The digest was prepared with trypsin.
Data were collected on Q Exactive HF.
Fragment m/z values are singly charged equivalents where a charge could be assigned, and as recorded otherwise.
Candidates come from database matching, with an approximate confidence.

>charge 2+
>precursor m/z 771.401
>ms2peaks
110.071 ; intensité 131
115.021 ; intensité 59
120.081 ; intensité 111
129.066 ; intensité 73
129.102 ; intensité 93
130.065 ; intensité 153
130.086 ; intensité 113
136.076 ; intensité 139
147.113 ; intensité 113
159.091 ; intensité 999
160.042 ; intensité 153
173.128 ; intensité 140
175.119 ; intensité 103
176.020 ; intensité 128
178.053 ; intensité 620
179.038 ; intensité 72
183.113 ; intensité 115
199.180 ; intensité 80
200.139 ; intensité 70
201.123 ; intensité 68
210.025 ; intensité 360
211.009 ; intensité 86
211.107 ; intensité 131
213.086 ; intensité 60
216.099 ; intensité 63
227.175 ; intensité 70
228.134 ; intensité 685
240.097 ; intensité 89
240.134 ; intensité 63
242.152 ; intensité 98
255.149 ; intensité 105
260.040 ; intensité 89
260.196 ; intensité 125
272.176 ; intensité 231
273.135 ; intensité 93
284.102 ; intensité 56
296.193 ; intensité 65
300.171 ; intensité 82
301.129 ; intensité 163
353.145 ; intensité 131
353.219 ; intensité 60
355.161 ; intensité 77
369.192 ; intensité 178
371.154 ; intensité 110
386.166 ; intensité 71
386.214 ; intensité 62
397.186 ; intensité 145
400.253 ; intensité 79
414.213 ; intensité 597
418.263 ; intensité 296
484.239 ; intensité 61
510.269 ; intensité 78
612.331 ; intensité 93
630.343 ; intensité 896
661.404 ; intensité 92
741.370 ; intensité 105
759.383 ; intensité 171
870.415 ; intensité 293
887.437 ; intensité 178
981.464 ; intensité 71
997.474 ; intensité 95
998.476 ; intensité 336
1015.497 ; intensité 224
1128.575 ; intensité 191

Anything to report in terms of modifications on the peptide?
No, nothing to report.

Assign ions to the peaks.
147.113 y(1) +K, 260.196 y(2) +I, 418.263 y(4) +GT, 630.343 y(6) +PD, 759.383 y(7) +E, 887.437 y(8) +Q, 1015.497 y(9) +Q, 1128.575 y(10) +L, 228.134 b(2) +LN, 414.213 b(3) +W, 129.102 y(1)-H2O, 130.086 y(1)-NH3, 400.253 y(4)-H2O, 612.331 y(6)-H2O, 741.370 y(7)-H2O, 870.415 y(8)-NH3, 997.474 y(9)-H2O, 998.476 y(9)-NH3, 211.107 b(2)-NH3, 397.186 b(3)-NH3, 510.269 b(4)-NH3, 200.139 a(2), 386.214 a(3), 213.086 internal PD, 272.176 internal WL-CO, 273.135 internal NW-CO, 300.171 internal WL, 301.129 internal NW, 355.161 internal QEP, 371.154 internal PDGT, 386.166 internal QQE, 484.239 internal PDGTI, 159.091 imm. W

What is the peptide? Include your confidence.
{"LNWLQQEPDGTIK": 0.99}

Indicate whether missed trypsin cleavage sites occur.
Zero.

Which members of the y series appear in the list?
y1, y2, y4, y6, y7, y8, y9 and y10.

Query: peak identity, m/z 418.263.
The peak at m/z 418.263 belongs to y(4), i.e. the last 4 residues (GTIK), charge 1+.